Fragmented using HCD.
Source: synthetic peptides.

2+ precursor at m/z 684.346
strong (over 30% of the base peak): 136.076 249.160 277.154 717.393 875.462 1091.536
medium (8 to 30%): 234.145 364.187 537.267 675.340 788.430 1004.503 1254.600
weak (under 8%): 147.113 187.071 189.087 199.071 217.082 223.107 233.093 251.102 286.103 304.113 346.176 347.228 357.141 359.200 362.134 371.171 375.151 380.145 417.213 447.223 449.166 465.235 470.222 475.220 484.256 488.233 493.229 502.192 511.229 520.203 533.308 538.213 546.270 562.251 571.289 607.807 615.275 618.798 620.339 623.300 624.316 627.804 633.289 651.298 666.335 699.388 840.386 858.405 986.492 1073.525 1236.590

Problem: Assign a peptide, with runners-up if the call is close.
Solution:
* IYSESAPSWLSK	0.99

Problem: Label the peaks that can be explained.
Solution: y(10) 1091.536 | a(2) 249.160 | y(6) 717.393 | b(2) 277.154 | y(8) 875.462 | Y immonium 136.076 | y(7) 788.430 | y(9) 1004.503 | precursor-H2O++ 675.340 | y(11) 1254.600 | y(10)-H2O++ 537.267 | b(3) 364.187 | y(2) 234.145 | y(11)-H2O++ 618.798 | int SE 217.082 | y(3) 347.228 | y(10)-H2O 1073.525 | int YS 251.102 | b(4)-H2O 475.220 | b(3)-H2O 346.176 | int YSE-H2O 362.134 | y(4) 533.308 | b(6)-H2O 633.289 | b(4) 493.229 | int SES 304.113 | y(11)++ 627.804 | int PSWL 484.256 | b(6) 651.298 | y(5) 620.339 | y(1) 147.113 | int SE-CO 189.087 | y(9)-H2O 986.492 | int YSE 380.145 | b(5)-H2O 562.251 | int PSW 371.171 | int SES-H2O 286.103 | int SESA 375.151 | y(6)-H2O 699.388 | y(6)++ 359.200 | a(4) 465.235 | int SE-H2O 199.071 | y(10)++ 546.270 | int YS-H2O 233.093 | int PSWLS 571.289 | int YS-CO 223.107 | y(11)-H2O 1236.590 | a(6) 623.300

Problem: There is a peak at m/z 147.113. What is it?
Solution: Assignment for m/z 147.113: y(1), i.e. the last residue (K), charge 1+.